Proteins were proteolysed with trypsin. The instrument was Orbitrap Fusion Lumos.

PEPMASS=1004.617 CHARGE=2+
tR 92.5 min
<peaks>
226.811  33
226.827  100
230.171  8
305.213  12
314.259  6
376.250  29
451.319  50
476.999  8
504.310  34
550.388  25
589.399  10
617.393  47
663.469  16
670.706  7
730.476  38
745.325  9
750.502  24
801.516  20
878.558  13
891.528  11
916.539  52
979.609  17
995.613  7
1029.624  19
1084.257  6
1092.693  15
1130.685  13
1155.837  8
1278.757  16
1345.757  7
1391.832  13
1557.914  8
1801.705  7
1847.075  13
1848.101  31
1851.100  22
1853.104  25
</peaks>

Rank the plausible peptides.
[TMTpro]-AQIIADITQSLVK[TMTpro] [confident]

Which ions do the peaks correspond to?
m/z 305.213: intact tag
m/z 376.250: b1
m/z 451.319: y1
m/z 504.310: b2
m/z 550.388: y2
m/z 589.399: a3
m/z 617.393: b3
m/z 663.469: y3
m/z 730.476: b4
m/z 750.502: y4
m/z 801.516: b5
m/z 878.558: y5
m/z 916.539: b6
m/z 979.609: y6
m/z 995.613: precursor-H2O^2
m/z 1029.624: b7
m/z 1092.693: y7
m/z 1278.757: y9
m/z 1345.757: b10
m/z 1391.832: y10
m/z 1557.914: b12